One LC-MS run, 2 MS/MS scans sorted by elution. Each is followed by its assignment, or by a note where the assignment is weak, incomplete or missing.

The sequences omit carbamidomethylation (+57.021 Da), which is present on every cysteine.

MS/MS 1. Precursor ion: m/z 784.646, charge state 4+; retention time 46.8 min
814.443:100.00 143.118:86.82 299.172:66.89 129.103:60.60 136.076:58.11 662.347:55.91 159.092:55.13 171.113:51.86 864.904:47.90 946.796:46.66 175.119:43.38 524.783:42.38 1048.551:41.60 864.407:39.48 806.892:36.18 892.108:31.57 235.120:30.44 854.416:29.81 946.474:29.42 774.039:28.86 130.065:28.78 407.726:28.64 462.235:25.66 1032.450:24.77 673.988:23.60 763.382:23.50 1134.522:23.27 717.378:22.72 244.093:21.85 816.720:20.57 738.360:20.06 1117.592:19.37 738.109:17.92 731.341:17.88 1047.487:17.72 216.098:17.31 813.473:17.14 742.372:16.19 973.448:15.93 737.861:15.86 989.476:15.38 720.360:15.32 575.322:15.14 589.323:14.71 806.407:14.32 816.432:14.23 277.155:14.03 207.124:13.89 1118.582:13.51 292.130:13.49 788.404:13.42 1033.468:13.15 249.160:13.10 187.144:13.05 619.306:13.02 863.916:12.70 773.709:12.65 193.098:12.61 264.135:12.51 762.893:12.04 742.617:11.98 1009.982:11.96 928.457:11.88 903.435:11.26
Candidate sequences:
1. GLQYLLEKGDYKDSSDFGAPHPQVQ(deam)SVR (75%)
2. GLQYLLEKGDYKDSSDFGAPHPQ(deam)VQSVR (15%)
The doubt is over which residue is modified.
Species: Homo sapiens
Neutral mass: 3134.555 Da
Annotation, assuming the first: 136.076 = imm(Y), 143.118 = a2+, 171.113 = b2+, 175.119 = y1+, 207.124 = internal PH-CO, 235.120 = internal PH, 249.160 = internal YL-CO, 264.135 = internal QY-CO, 277.155 = internal YL, 292.130 = internal QY, 299.172 = b3+, 407.726 = y7++, 462.235 = b4+, 524.783 = y9++, 575.322 = b5+, 619.306 = y17+++, 662.347 = y12++, 763.382 = y14++, 773.709 = y21+++, 774.039 = y21+++ isotope, 806.892 = y15++, 814.443 = y7+, 816.720 = y22+++, 854.416 = y23+++, 864.407 = y16++, 864.904 = y16++ isotope, 892.108 = y24+++, 928.457 = y17++, 946.474 = y25+++, 1009.982 = y18++, 1048.551 = y9+, 1117.592 = b10+

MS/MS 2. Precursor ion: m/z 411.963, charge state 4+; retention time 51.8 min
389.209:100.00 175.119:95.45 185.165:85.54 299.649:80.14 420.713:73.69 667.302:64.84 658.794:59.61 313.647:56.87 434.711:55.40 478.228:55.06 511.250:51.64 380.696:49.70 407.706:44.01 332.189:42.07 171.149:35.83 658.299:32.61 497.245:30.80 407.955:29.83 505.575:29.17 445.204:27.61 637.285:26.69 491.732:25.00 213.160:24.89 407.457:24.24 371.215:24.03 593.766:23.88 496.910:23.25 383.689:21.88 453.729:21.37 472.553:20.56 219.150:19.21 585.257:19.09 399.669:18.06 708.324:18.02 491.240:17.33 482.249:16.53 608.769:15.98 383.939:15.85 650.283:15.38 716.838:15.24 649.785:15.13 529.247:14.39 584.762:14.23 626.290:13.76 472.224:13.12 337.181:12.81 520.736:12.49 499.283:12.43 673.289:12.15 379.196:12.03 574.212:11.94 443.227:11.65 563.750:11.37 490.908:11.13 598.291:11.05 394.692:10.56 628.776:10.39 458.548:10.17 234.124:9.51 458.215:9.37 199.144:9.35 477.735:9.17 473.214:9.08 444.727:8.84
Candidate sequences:
1. LVVFELENFQGRR and a potassium ion in place of a proton (+37.956 Da), position not fixed by the fragments (90%)
Species: Homo sapiens
Neutral mass: 1643.823 Da
Annotation: 171.149 = internal VV-CO, 175.119 = y1+, 185.165 = a2+, 199.144 = internal VV, 213.160 = b2+, 332.189 = y5++, 371.215 = y3-NH3+, 380.696 = y6-NH3++, 383.689 = y12++++, 383.939 = y12++++ isotope, 389.209 = y6++, 407.457 = p-H2O++++, 407.706 = p-NH3++++, 407.955 = p-NH3++++ isotope, 444.727 = y7-H2O++, 445.204 = y10+++, 453.729 = y7++, 478.228 = y11+++, 511.250 = y12+++, 584.762 = y9-H2O++, 585.257 = y9-NH3++, 593.766 = y9++, 626.290 = b5+, 658.299 = y10-H2O++, 658.794 = y10-NH3++, 667.302 = y10++, 708.324 = y11-NH3++, 716.838 = y11++

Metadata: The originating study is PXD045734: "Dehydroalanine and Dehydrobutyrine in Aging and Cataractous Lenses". The sample was taken from Homo sapiens. The study quantifies dehydroalanine and dehydrobutyrine modifications on human lens proteins as a function of donor age and age-related nuclear cataract. Lenses from donors of different age groups, with or without cataract, were dissected into regions and fractionated by solubility before label-free proteomics. Conditions of this sample: material: lens fiber cells; extract: urea-insoluble fraction; lens region: inner nucleus. Protein digestion was performed with trypsin. Setup: Q Exactive, HCD.